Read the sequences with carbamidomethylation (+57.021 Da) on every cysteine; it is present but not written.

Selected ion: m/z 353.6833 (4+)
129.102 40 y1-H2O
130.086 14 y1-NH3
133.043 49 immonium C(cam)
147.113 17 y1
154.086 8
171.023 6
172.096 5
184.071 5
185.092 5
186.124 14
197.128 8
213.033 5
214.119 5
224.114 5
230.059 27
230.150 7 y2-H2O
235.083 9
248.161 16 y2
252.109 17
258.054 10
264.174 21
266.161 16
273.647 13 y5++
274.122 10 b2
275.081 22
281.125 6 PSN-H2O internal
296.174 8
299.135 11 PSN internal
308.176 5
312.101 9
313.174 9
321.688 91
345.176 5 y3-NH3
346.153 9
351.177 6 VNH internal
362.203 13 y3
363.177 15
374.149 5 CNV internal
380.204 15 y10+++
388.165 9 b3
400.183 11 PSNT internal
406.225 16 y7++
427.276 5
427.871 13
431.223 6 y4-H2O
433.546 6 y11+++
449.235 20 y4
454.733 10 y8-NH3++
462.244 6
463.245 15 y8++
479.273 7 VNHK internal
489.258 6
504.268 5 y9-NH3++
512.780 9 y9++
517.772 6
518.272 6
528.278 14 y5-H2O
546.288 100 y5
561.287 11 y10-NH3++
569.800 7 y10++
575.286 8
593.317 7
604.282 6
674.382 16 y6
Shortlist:
- ICNVNHKPSNTK: 99%
Modified residues: only the fixed ones | Precursor error: +0.2 ppm | Bonds covered: 11 of 11 | Observed mass: 1410.704 Da

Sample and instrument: Source species: Homo sapiens. Precursor fragmentation: HCD.